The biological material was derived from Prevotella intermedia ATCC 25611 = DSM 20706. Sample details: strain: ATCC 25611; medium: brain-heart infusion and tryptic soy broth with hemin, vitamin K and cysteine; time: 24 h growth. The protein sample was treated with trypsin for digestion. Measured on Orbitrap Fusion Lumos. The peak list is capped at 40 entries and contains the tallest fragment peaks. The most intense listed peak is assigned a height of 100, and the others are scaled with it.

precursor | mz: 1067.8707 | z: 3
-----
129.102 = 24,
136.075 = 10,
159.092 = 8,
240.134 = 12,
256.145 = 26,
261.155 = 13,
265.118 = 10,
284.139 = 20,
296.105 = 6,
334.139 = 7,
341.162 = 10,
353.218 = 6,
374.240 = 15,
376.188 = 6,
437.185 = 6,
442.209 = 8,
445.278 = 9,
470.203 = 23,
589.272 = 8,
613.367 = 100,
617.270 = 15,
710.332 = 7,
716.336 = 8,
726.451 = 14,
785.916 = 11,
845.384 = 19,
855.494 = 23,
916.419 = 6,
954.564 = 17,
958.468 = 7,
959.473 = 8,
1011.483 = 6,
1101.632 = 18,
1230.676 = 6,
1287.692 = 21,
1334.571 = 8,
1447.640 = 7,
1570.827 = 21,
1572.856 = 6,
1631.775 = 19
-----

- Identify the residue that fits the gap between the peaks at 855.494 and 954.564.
  A gap of 99.070 fits valine (V), residue mass 99.068.

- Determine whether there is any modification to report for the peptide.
  Yes. Reportable: carbamidomethylation on C9.

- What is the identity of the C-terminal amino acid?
  K = lysine.

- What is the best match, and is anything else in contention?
    EYKEGEKFC(cam)YILAPWGEFVEIPAALGGK - 0.99

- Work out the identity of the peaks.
  129.102 (y1-H2O), 136.075 (imm Y), 159.092 (imm W), 240.134 (int PAA), 256.145 (int PW-CO), 261.155 (y3), 265.118 (a2), 284.139 (int PW), 334.139 (int GEF), 341.162 (int PWG), 353.218 (int IPAA), 374.240 (y4), 376.188 (int EFV), 437.185 (int C(cam)YI), 445.278 (y5), 470.203 (int PWGE), 613.367 (y7), 617.270 (int PWGEF), 716.336 (int PWGEFV), 726.451 (y8), 785.916 (y15^2), 855.494 (y9), 954.564 (y10), 1011.483 (b8), 1101.632 (y11), 1230.676 (y12), 1287.692 (y13), 1334.571 (b10), 1570.827 (y15), 1631.775 (b13)

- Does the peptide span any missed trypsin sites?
  2 altogether: after K3 and K7.